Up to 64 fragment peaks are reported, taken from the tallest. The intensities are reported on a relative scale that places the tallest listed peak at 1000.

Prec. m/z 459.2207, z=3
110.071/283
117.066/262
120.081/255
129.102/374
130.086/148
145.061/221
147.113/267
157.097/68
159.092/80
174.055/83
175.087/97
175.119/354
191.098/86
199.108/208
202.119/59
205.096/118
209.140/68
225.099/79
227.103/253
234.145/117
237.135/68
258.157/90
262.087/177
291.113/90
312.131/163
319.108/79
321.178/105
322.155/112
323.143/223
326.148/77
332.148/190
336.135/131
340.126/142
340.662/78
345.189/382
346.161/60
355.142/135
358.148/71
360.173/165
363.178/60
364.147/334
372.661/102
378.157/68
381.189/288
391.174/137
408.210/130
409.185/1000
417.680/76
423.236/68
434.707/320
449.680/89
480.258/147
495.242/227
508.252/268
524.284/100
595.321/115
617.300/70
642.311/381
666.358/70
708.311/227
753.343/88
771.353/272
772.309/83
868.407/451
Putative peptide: PSSHVPEFSSSSK (0.99)
Molecular formula: C59H90N16O22
Calculated monoisotopic mass: 1374.6416 Da
Backbone bonds with an ion: 9 of 12
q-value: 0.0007
Observed mass: 1374.640 Da
Specificity: one end was not made by the enzyme
Fragment matches: 409.185 is b4 | 868.407 is y8 | 642.311 is y6 | 129.102 is y1-H2O | 434.707 is y8++ | 381.189 is a4 | 110.071 is immonium H | 771.353 is y7 | 508.252 is b5 | 147.113 is y1 | 120.081 is immonium F | 227.103 is internal-PE | 495.242 is y5 | 199.108 is internal-PE-CO | 312.131 is internal-SSH | 130.086 is y1-NH3 | 480.258 is a5 | 391.174 is b4-H2O | 408.210 is y4 | 205.096 is b4++ | 234.145 is y2 | 321.178 is y3 | 753.343 is y7-H2O | 225.099 is internal-SH | 157.097 is a2 | 237.135 is internal-HV | 209.140 is internal-HV-CO

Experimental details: Species of origin: Mus musculus. Recorded for this sample: material: blood plasma. Proteins were cut into peptides with trypsin. Fragmentation method: HCD.